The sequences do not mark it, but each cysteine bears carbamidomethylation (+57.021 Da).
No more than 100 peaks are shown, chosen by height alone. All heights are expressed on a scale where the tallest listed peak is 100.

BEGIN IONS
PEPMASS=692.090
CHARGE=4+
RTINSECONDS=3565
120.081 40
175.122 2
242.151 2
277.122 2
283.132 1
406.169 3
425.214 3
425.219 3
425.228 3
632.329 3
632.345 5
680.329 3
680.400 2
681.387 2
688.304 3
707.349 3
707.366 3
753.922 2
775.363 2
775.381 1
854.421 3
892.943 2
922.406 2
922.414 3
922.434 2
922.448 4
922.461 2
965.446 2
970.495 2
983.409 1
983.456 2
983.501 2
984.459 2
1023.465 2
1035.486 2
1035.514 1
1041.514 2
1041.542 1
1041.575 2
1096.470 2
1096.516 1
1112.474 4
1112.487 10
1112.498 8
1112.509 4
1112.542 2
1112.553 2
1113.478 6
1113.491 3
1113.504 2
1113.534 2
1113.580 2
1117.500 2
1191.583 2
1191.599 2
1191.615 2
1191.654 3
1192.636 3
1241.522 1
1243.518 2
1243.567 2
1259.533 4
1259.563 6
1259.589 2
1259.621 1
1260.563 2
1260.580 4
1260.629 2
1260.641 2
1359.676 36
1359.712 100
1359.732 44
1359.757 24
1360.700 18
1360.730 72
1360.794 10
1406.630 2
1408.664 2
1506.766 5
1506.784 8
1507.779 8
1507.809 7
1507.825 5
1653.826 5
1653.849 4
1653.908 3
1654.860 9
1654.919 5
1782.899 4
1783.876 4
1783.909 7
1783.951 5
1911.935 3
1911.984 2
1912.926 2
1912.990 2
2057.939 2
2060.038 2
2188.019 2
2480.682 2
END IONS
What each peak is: y1 at 175.122, y10 at 1191.615, y12 at 1359.712, y13 at 1506.784, y14 at 1653.849, y15 at 1782.899, y16 at 1911.935, b4 at 425.214, b7 at 707.349, b8 at 854.421, b9 at 983.456, b10 at 1112.498, b11 at 1259.563, b12 at 1406.630, y19-H2O++ at 1113.534, b9-H2O at 965.446, p+++ at 922.448, imm(F) at 120.081, b9 M+1 at 984.459, b11 M+1 at 1260.563, y13 M+1 at 1507.779, y15 M+1 at 1783.909, y16 M+1 at 1912.926
Best candidate: PVNNPGQFEEFFPAGSQRPQSYLR [strong, 90%]
PTMs: none
Calculated monoisotopic mass: 2764.3358 Da
Intensity explained: 35%
Backbone bonds with an ion: 9 of 23
Order not shown by the fragments: P1-N4, P5-Q7, P13-A14, G15-L23

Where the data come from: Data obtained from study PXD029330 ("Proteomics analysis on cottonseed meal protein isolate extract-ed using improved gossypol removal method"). The sample was prepared from Gossypium hirsutum. Enzyme used for proteolysis: trypsin. The spectra were recorded on TripleTOF 6600.